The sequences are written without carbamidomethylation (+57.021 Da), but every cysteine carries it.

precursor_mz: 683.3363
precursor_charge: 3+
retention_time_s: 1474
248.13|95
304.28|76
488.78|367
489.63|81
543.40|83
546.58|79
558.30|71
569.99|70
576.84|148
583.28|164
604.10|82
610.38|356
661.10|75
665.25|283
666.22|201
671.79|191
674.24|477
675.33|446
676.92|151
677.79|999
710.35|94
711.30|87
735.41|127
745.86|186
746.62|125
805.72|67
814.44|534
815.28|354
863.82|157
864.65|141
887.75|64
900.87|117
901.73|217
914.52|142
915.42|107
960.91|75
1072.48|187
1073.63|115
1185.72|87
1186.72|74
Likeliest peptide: GYTVHATVQDIKDENETK, near certain
Mods: none
Elemental formula: C87H138N24O33
Calculated monoisotopic mass: 2046.9858 Da
Error: +0.6 ppm
Intensity explained: 52%
Cleavages seen: 11 of 17
Measured neutral mass: 2046.987 Da
Peak assignments:
ion	m/z
y(2)	248.13
b(3)-H2O	304.28
y(8)^2	488.78
y(14)^3	543.40
y(9)^2	546.58
b(5)	558.30
y(10)^2	610.38
parent-H2O^3	677.79
y(12)^2	710.35
y(6)	735.41
y(13)^2	745.86
y(14)^2	814.44
y(15)^2	863.82
b(16)^2	900.87
y(16)^2	914.52
b(10)	1072.48
b(10) 13C	1073.63
b(11)	1185.72
b(11) 13C	1186.72

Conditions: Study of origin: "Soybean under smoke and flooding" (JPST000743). The study asks how plant-derived smoke affects early growth of soybean and its tolerance to flooding. Soybean seedlings were treated with 2000 ppm plant-derived smoke or left untreated, with or without flooding stress, and roots including hypocotyl were analysed by gel-free/label-free proteomics and metabolomics. The digesting enzyme was trypsin. The measurements were made on LTQ Orbitrap. Fragments were measured at unit resolution, so match them within 0.5 m/z.